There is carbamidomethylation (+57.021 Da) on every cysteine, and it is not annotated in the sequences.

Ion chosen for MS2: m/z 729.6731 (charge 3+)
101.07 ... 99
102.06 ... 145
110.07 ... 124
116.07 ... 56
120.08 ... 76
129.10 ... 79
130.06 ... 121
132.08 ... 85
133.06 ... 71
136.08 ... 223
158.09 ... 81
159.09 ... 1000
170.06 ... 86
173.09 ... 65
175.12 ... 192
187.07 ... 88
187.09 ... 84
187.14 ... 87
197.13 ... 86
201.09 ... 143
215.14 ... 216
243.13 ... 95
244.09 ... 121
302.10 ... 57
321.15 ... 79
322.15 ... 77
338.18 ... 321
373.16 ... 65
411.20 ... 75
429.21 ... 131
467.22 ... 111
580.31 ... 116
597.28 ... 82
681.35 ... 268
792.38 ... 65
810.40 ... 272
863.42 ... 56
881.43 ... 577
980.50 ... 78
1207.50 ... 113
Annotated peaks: 175.12 [y1], 338.18 [y2], 467.22 [y3], 580.31 [y4], 681.35 [y5], 810.40 [y6], 881.43 [y7], 980.50 [y8], 243.13 [b2], 429.21 [b3], 1207.50 [b9], 158.09 [y1-NH3], 321.15 [y2-NH3], 792.38 [y6-H2O], 863.42 [y7-H2O], 411.20 [b3-H2O], 597.28 [b4-H2O], 102.06 [a1], 215.14 [a2], 173.09 [internal-AE-CO], 187.07 [internal-GE], 201.09 [internal-AE], 244.09 [internal-DQ], 302.10 [internal-GED], 373.16 [internal-WW], 101.07 [immonium Q], 136.08 [immonium Y], 159.09 [immonium W]
Peptide candidates:
- ELWWYGEDQVAETLEYR [99%]
Elemental formula: C101H139N23O32
Precursor error: +0.8 ppm
Share of listed intensity explained: 83%
Cleavages seen: 10 of 16
Protein: BMA-WAH-1 (bma-wah-1, A0A0K0JQ16)
Protein's organism: Brugia malayi
Measured neutral mass: 2185.997 Da
Stretches of unproven order: E1-L2, W4-Q9

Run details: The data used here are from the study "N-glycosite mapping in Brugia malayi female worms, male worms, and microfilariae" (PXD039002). Sampled organism(s): Brugia malayi. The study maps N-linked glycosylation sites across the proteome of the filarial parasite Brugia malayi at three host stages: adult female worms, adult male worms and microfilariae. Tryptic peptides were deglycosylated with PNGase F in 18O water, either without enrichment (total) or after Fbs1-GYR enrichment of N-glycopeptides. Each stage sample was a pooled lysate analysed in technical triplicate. Conditions of this sample: material: whole worms; time: adult male; treatment: PNGase F deglycosylation in 18O water; extract: total tryptic peptides (no enrichment). The protease here was trypsin. Instrument for these spectra: Q Exactive.